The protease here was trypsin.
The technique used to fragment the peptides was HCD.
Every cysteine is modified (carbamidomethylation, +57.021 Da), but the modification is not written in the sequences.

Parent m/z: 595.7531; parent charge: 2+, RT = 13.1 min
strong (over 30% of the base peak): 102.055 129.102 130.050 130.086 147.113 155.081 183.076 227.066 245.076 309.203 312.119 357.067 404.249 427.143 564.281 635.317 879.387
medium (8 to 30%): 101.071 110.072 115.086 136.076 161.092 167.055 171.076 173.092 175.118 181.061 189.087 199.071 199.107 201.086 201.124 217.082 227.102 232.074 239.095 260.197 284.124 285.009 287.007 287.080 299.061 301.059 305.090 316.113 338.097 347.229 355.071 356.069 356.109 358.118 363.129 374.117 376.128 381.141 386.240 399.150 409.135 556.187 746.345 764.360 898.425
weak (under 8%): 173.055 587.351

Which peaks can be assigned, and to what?
* 147.113 = y_1 +K
* 260.197 = y_2 +I
* 347.229 = y_3 +S
* 404.249 = y_4 +G
* 564.281 = y_5 +C
* 635.317 = y_6 +A
* 764.360 = y_7 +E
* 879.387 = y_8 +D
* 183.076 = b_2 +(-17.03)-QA
* 312.119 = b_3 +E
* 427.143 = b_4 +D
* 556.187 = b_5 +E
* 129.102 = y_1-H2O
* 130.086 = y_1-NH3
* 386.240 = y_4-H2O
* 746.345 = y_7-H2O
* 409.135 = b_4-H2O
* 155.081 = a_2
* 284.124 = a_3
* 399.150 = a_4
* 173.092 = int(AE-CO)
* 201.086 = int(AE)
* 201.124 = int(SI)
* 217.082 = int(ED-CO)
* 227.066 = int(ED-H2O)
* 232.074 = int(AC)
* 245.076 = int(ED)
* 287.080 = int(CGS-H2O)
* 305.090 = int(CGS)
* 316.113 = int(AED)
* 356.109 = int(EDE-H2O)
* 374.117 = int(EDE)
* 376.128 = int(ACGS)
* 101.071 = imm Q
* 102.055 = imm E

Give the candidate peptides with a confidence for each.
(-17.03)-QAEDEACGSIK (prob. 99%)

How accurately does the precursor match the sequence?
The calculated value is m/z 595.7533, and the resulting error is -0.4 ppm.

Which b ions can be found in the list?
b2, b3, b4 and b5.

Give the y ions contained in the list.
y1, y2, y3, y4, y5, y6, y7 and y8.